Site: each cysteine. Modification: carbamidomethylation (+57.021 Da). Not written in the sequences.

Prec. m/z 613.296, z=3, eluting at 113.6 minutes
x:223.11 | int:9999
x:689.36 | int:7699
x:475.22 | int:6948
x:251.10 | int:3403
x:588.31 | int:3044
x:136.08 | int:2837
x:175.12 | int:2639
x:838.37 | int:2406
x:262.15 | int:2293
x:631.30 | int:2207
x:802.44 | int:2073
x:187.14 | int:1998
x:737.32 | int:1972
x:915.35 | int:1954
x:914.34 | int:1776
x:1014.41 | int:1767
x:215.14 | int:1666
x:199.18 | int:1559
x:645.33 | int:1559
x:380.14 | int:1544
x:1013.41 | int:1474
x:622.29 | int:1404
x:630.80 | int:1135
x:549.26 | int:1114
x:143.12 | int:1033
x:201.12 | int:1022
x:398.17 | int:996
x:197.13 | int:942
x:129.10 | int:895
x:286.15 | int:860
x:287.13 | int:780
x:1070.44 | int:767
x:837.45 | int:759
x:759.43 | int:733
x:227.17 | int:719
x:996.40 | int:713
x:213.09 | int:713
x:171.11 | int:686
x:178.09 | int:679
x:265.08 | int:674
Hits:
1. ITENIGCVLTGMTADSR - probable, 90%
Intensity explained: 19%
Source protein: Proteasome subunit alpha type (PSMA6, A0A671XKY8)
Position in protein: 72-88
Taxon: Sparus aurata
Stretches of unproven order: I1-T2, E3-L9, G11-M12, T13-D15
Explained peaks:
175.12  y(1)
262.15  y(2)
549.26  y(5)
737.32  y(7)
838.37  y(8)
215.14  b(2)
197.13  b(2)-H2O
187.14  a(2)

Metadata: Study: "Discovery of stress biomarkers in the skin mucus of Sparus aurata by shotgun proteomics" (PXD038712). The sample analysed here came from Sparus aurata. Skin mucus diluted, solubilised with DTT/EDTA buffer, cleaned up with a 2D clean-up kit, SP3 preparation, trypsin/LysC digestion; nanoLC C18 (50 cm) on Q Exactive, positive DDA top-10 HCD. Sample details: material: skin mucus; treatment: hypoxia. Protease: trypsin. Acquired on Q Exactive.